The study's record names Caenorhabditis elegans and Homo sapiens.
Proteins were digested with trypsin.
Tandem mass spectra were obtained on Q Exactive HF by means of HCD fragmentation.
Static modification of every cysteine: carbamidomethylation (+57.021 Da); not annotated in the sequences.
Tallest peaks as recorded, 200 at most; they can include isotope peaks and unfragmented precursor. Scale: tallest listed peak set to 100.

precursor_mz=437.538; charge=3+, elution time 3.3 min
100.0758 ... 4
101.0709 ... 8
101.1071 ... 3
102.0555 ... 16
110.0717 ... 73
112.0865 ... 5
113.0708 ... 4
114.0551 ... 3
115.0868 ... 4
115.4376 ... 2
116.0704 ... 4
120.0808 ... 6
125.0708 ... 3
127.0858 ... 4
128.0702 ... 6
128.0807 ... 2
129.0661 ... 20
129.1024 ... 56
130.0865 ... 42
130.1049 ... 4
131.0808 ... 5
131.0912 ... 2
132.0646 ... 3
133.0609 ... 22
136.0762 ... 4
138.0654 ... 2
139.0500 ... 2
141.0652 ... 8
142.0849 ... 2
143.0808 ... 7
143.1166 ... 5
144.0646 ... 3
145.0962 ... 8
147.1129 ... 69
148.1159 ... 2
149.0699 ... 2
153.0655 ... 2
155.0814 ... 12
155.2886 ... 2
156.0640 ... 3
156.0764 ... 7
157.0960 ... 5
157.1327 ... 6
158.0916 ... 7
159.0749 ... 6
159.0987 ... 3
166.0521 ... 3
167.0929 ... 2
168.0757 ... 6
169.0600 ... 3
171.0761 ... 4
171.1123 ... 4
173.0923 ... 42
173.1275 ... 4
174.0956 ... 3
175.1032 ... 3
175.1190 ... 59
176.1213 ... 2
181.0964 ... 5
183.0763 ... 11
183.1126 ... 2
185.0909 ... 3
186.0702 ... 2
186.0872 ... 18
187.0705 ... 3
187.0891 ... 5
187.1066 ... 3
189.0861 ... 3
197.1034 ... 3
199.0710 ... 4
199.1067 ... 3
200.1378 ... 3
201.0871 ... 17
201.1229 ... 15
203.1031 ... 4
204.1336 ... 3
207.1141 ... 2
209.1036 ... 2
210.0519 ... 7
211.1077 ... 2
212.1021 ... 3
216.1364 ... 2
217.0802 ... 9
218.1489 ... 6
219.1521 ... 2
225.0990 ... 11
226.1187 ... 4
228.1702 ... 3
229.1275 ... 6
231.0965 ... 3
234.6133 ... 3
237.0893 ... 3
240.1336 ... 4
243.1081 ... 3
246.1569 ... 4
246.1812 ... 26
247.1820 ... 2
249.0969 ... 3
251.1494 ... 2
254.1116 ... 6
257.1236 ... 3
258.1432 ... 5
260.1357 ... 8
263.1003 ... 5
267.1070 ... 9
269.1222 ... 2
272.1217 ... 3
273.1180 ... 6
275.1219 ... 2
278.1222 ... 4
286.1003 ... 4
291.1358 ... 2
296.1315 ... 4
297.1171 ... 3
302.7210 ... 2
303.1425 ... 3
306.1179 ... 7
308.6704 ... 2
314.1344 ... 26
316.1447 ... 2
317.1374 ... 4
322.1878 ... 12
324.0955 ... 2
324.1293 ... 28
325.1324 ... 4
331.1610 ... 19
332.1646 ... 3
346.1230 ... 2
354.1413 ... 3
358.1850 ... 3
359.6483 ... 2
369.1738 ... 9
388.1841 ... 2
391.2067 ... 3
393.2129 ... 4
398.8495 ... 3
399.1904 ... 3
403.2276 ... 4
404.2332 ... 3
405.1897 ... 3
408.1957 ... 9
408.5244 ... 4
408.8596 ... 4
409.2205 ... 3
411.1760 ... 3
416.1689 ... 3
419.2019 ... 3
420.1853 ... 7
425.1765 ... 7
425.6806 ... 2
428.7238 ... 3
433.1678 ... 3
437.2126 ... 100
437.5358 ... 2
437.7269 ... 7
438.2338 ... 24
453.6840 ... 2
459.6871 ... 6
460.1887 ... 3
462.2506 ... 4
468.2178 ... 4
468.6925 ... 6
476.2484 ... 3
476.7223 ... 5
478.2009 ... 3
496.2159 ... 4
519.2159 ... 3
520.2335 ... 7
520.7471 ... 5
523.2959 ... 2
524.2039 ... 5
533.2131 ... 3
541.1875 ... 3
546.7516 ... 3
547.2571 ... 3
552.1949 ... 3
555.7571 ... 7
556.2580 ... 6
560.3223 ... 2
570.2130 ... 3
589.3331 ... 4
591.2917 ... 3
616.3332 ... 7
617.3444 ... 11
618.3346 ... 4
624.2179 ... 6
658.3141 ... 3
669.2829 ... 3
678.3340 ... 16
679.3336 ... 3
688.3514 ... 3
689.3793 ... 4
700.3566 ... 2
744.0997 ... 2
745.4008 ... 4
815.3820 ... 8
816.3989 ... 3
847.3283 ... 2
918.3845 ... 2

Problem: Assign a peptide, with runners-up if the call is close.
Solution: {"(+26.02)-SSASHHSESEVK": "highly likely"}

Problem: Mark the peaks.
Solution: 101.1071 immonium K | 102.0555 immonium E | 110.0717 immonium H | 114.0551 b1 | 129.1024 y1-18 | 130.0865 y1-17 | 130.1049 y1-18 iso1 | 131.0912 y1-17 iso1 | 147.1129 y1 | 148.1159 y1 iso1 | 173.0923 a2 | 174.0956 a2 iso1 | 183.0763 b2-18 | 201.0871 b2 | 228.1702 y2-18 | 246.1812 y2 | 247.1820 y2 iso1 | 254.1116 b3-18 | 272.1217 b3 | 278.1222 ASH-18 internal | 296.1315 ASH internal | 317.1374 b6^2 | 331.1610 y6-17^2 | 346.1230 ESE internal | 354.1413 HSE internal | 399.1904 y7-18^2 | 408.1957 y7^2 | 416.1689 b8-18^2 | 425.1765 b8^2 | 425.6806 b8^2 iso1 | 437.5358 prec^3 | 459.6871 b9-18^2 | 460.1887 b9-18^2 iso1 | 462.2506 y4 | 468.2178 y8-17^2 | 468.6925 b9^2 | 476.7223 y8^2 | 478.2009 b5-18 | 496.2159 b5 | 520.2335 y9^2 | 524.2039 b10-18^2 | 533.2131 b10^2 | 546.7516 y10-18^2 | 547.2571 y10-18^2 iso1 | 555.7571 y10^2 | 556.2580 y10^2 iso1 | 591.2917 y5 | 678.3340 y6 | 679.3336 y6 iso1 | 815.3820 y7

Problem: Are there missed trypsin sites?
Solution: None present.

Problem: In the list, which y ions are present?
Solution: y1, y2, y4, y5, y6, y7, y8, y9 and y10.